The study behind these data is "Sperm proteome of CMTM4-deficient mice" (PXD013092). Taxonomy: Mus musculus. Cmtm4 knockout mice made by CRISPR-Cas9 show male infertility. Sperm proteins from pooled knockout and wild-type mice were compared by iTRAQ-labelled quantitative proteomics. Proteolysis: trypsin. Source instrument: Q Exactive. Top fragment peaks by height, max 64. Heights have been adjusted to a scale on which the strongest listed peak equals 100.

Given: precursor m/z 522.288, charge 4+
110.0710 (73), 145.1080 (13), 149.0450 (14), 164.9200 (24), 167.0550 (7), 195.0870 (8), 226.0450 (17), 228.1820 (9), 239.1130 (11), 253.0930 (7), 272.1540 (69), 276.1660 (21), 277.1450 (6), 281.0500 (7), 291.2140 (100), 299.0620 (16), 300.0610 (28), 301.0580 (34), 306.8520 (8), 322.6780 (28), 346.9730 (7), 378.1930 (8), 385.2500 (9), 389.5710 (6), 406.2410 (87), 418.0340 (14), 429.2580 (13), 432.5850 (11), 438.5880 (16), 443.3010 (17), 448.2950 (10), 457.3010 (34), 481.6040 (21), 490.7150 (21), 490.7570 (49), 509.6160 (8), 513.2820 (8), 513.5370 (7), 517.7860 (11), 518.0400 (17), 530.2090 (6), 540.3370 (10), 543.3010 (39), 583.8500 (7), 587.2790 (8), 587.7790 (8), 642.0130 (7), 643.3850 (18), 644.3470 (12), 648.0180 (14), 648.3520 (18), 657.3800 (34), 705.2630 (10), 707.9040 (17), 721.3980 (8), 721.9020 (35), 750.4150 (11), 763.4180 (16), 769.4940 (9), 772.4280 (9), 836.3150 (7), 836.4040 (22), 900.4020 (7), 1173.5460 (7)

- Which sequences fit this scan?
  [iTRAQ4plex]-K[iTRAQ4plex]HSK[iTRAQ4plex]PSSEETHDK[iTRAQ4plex]
Assignment confidence: 98%

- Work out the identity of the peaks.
  * 291.21 = y1 +K[iTRAQ4plex]
* 406.24 = y2 +D
* 543.30 = y3 +H
* 272.15 = y3++
* 644.35 = y4 +T
* 322.68 = y4++
* 1173.55 = y9
* 587.28 = y9++
* 457.30 = b4++
* 657.38 = b8++
* 438.59 = b8+++
* 721.90 = b9++ +E
* 481.60 = b9+++
* 772.43 = b10++ +T
* 378.19 = y5-H2O++
* 448.30 = b4-H2O++
* 540.34 = b6-H2O++
* 583.85 = b7-H2O++
* 763.42 = b10-H2O++
* 517.79 = prec-H2O++++
* 239.11 = internal TH
* 253.09 = internal HD
* 530.21 = internal PSSEE
* 110.07 = imm(H)
* 145.11 = intact tag
* 518.04 = prec-H2O++++ M+1
* 587.78 = y9++ M+1

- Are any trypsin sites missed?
  The enzyme failed to cut after K1, giving a count of 1.

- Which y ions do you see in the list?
  y1, y2, y3, y4 and y9.

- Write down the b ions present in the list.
  b4, b8, b9 and b10.